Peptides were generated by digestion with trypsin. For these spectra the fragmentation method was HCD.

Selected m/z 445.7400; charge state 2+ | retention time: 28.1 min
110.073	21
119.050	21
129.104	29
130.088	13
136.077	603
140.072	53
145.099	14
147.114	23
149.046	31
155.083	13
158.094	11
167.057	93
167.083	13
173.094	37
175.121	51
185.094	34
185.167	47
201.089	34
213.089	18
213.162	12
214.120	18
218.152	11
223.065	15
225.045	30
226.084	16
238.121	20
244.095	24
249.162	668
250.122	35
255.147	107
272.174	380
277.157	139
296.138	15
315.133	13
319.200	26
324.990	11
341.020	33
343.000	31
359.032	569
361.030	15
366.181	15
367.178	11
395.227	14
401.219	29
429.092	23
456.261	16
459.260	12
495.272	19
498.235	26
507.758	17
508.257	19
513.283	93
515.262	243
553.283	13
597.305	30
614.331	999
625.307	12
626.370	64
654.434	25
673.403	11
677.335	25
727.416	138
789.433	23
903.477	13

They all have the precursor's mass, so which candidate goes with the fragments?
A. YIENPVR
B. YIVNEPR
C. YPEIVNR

B. b and y ions with a match: 4 for A, 7 for B and 2 for C.

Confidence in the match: fairly high
Labelled peaks: 175.121 is y1+, 272.174 is y2+, 401.219 is y3+, 515.262 is y4+, 614.331 is y5+, 727.416 is y6+, 277.157 is b2+, 158.094 is y1-NH3+, 255.147 is y2-NH3+, 498.235 is y4-NH3+, 597.305 is y5-NH3+, 249.162 is a2+, 185.167 is int. IV-CO, 213.162 is int. IV, 214.120 is int. VN, 226.084 is int. NE-H2O, 244.095 is int. NE, 136.077 is imm Y